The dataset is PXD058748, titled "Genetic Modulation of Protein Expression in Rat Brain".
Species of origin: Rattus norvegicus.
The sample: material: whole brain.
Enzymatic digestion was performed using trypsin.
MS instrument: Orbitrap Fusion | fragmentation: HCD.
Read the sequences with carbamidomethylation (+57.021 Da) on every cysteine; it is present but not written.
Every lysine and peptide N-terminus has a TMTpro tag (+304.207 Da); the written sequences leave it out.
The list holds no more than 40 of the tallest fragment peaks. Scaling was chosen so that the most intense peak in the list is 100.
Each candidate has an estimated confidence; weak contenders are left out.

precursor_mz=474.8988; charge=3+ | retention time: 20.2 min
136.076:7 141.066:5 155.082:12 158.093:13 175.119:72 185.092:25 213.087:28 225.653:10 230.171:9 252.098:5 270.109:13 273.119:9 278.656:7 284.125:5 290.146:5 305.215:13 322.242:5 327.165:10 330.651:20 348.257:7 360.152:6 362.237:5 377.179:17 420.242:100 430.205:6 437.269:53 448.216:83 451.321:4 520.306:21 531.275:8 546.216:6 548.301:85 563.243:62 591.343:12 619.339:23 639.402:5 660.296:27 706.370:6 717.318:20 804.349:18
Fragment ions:
* 175.119 = y1 +R
* 290.146 = y2 +D
* 377.179 = y3 +S
* 448.216 = y4 +A
* 563.243 = y5 +D
* 660.296 = y6 +P
* 330.651 = y6²⁺
* 717.318 = y7 +G
* 804.349 = y8 +S
* 420.242 = b1 +D
* 548.301 = b2 +Q
* 619.339 = b3 +A
* 706.370 = b4 +S
* 158.093 = y1-NH3
* 273.119 = y2-NH3
* 360.152 = y3-NH3
* 430.205 = y4-H2O
* 546.216 = y5-NH3
* 531.275 = b2-NH3
* 520.306 = a2
* 591.343 = a3
* 155.082 = internal-GP
* 185.092 = internal-PD-CO
* 213.087 = internal-PD
* 270.109 = internal-GPD
* 284.125 = internal-PDA
* 305.215 = tag ion
Possible peptides:
- DQASGPDASDR (near certain, 99%)
Modified residues: only the fixed ones
Formula: C50[13C]7H92N16[15N]2O24
Monoisotopic mass: 1421.6707 Da
Mass error: +2.7 ppm
Neutral mass: 1421.675 Da
Stretches of unproven order: none